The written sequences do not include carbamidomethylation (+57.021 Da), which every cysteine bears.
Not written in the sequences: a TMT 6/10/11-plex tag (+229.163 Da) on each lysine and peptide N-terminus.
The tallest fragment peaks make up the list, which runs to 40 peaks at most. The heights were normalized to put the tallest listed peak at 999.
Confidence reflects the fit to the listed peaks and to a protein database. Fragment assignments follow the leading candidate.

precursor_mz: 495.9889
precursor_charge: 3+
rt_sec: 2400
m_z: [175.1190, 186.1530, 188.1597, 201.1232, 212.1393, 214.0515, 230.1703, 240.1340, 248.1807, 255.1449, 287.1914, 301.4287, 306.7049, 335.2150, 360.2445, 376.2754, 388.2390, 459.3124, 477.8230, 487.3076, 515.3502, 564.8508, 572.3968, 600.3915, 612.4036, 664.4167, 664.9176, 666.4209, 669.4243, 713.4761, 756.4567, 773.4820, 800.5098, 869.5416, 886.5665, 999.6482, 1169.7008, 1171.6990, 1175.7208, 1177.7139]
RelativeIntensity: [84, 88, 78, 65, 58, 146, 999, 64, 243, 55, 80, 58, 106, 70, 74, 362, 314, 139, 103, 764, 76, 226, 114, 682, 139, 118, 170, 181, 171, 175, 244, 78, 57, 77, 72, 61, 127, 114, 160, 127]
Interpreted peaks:
376.2754  y1 +K
773.4820  y5
886.5665  y6 +L
999.6482  y7 +L
287.1914  b1 +G
388.2390  b2 +T
487.3076  b3 +V
600.3915  b4 +L
713.4761  b5 +L
800.5098  b6 +S
515.3502  y2-NH3
612.4036  y3-NH3
306.7049  y3-NH3²⁺
669.4243  y4-NH3
335.2150  y4-NH3²⁺
756.4567  y5-NH3
869.5416  y6-NH3
360.2445  a2
459.3124  a3
572.3968  a4
201.1232  int. TV
230.1703  whole tag
ID: GTVLLSGPRK
Match confidence: high
Next best: none found
Chemical formula: C61[13C]8H122N16[15N]2O17
Bond coverage: 7 of 9
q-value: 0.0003
Species: Mus musculus
Stretches of unproven order: G7-R9

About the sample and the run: The sample was obtained from Mus musculus. Sample details: run type: fraction series; material: hippocampus; time: 12 months of age; extract: RIPA-insoluble fraction (8 M urea, 2% SDS); tmt mix: wild type and N40K transgenic; fraction: 29. Protein cleavage by trypsin. MS/MS on Q Exactive HF, fragmentation by HCD.